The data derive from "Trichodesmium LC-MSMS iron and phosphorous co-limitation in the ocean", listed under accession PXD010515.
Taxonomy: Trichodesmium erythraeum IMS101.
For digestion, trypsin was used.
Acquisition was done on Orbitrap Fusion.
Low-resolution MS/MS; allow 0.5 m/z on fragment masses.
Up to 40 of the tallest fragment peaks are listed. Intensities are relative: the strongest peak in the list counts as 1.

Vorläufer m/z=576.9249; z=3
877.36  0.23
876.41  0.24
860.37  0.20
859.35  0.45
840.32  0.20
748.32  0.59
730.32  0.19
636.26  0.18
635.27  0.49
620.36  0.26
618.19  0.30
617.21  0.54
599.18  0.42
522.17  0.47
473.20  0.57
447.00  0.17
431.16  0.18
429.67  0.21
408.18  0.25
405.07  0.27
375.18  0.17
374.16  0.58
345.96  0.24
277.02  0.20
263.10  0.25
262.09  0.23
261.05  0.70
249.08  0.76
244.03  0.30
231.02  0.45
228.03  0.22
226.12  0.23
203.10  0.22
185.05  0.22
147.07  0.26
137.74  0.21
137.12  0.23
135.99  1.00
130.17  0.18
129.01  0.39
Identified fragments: y1 +K 147.07, y2 +N 261.05, y3 +L 374.16, y4 +V 473.20, y5 +F 620.36, b6 617.21, y1-H2O 129.01, b6-H2O 599.18, b8-H2O(2+) 431.16, a3 or y2-NH3 244.03, y3+i 375.18
Putative peptide: LGTDDDFDDDFVLNK, 0.90
Molecular formula: C75H109N17O30
Calculated monoisotopic mass: 1727.7526 Da
Error: +0.1 ppm
Bond coverage: 6 of 14
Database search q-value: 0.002
Source protein: Carbohydrate-selective porin OprB (Tery_4465, Q10WC2)
Species: Trichodesmium erythraeum
Precursor neutral mass: 1727.753 Da
Residues the ladder does not order: L1-D6, F7-D10